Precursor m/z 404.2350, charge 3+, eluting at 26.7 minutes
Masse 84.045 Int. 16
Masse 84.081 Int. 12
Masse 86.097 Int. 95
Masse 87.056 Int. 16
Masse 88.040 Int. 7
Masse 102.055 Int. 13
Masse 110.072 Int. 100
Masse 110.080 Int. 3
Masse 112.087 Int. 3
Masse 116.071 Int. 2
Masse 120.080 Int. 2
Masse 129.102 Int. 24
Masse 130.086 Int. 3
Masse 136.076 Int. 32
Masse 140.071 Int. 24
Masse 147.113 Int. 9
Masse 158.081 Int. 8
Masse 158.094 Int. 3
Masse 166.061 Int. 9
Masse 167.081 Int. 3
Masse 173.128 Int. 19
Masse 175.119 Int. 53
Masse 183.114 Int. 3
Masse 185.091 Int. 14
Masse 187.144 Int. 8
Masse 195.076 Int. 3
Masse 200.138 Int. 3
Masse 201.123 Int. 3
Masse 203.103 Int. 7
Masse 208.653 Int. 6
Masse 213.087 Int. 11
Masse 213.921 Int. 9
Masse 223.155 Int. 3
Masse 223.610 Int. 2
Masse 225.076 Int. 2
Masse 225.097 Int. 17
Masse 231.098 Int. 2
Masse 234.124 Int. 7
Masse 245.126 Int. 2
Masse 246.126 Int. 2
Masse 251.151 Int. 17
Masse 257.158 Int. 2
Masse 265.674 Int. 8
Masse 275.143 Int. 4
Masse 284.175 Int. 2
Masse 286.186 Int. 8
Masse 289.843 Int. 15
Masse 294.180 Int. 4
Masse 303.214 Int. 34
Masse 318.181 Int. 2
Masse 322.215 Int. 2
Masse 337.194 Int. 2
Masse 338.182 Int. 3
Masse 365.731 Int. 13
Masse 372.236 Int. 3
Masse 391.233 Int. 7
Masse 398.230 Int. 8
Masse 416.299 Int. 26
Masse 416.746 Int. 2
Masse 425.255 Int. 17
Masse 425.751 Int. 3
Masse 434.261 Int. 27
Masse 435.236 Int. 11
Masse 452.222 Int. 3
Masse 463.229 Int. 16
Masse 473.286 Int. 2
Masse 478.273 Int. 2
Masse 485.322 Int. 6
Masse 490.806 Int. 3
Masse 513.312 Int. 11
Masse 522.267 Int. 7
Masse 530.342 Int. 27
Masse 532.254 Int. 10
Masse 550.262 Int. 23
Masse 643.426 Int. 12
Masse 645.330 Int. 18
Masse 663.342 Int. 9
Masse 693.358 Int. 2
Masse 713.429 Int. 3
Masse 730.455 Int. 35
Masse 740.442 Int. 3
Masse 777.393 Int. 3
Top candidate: ETLHSLNIKR
How sure: 0.99
Modified residues: none; Mass error: +0.2 ppm; Intensity explained: 73%; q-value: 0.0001
Matched peaks: 84.045 imm. E-H2O, 84.081 imm. K-NH3, 86.097 imm. L/I, 87.056 imm. N, 102.055 a1, 110.072 imm. H, 112.087 imm. R-NH3, 158.094 y1-NH3, 173.128 internal SL-CO, 175.119 y1, 183.114 internal SL-H2O, 200.138 y3-NH3^2+, 201.123 internal SL, 203.103 a2, 208.653 y3^2+, 213.087 b2-H2O, 223.155 internal LH-CO, 225.097 internal HS, 231.098 b2, 251.151 internal LH, 257.158 y4-NH3^2+, 265.674 y4^2+, 286.186 y2-NH3, 289.843 y7^3+, 303.214 y2, 322.215 y5^2+, 338.182 internal LHS, 365.731 y6^2+, 398.230 precursor-H2O^3+, 416.299 y3, 425.255 y7-H2O^2+, 425.751 y7-NH3^2+, 434.261 y7^2+, 452.222 internal HSLN, 463.229 b4-H2O, 490.806 y8^2+, 513.312 y4-NH3, 530.342 y4, 550.262 b5-H2O, 643.426 y5, 663.342 b6-H2O, 713.429 y6-NH3, 730.455 y6, 777.393 b7-H2O

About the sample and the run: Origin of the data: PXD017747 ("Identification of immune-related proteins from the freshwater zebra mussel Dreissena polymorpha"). The origin of the sample is Dreissena polymorpha. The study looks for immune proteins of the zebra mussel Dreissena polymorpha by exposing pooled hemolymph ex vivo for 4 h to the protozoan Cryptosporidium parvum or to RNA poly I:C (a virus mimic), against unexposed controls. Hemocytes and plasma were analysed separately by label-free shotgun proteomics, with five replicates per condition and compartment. Protease used: trypsin. Acquisition was done on Q Exactive HF.